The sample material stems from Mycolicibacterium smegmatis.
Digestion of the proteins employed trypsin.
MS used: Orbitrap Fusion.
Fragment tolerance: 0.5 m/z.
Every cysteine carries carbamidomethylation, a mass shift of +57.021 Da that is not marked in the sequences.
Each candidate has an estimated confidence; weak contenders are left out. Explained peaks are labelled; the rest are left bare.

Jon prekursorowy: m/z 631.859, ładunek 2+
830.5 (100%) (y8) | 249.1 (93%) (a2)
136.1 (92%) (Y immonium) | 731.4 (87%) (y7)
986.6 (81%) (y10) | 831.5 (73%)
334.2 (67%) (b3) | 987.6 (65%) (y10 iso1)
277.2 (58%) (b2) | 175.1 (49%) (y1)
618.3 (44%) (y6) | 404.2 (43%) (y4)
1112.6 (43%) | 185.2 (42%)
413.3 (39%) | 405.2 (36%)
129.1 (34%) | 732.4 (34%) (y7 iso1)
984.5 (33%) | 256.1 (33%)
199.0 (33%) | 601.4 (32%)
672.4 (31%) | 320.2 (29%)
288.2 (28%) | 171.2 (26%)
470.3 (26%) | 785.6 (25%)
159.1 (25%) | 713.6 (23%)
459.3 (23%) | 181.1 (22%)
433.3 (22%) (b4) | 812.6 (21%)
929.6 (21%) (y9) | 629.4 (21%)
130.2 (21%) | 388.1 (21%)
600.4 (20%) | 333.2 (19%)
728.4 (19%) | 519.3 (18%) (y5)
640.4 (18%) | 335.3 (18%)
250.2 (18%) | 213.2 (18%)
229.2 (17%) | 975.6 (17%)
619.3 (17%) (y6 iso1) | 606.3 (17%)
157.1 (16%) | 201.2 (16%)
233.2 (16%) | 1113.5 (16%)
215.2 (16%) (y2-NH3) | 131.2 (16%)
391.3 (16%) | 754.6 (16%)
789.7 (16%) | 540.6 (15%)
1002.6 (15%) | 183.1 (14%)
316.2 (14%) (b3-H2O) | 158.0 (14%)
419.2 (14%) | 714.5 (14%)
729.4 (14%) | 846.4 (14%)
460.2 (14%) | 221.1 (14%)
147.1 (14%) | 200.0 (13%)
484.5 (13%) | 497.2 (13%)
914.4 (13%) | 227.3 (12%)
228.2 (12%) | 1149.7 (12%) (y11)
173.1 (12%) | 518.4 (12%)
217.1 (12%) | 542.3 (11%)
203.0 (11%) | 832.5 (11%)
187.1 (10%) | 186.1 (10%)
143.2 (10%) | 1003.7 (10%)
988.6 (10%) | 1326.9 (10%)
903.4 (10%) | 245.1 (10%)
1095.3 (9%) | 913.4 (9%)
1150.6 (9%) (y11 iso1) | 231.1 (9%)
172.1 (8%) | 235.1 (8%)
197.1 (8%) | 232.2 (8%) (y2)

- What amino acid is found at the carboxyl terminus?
  Arginine [R].

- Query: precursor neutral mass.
  Neutral mass: 1261.703 Da; formula: (m/z − 1.00728) × 2.

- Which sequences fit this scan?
  * LYGVVIVDTAGR (prob. 0.99)

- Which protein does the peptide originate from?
  Signal recognition particle protein (ffh, A0QV32), residues 195 to 206.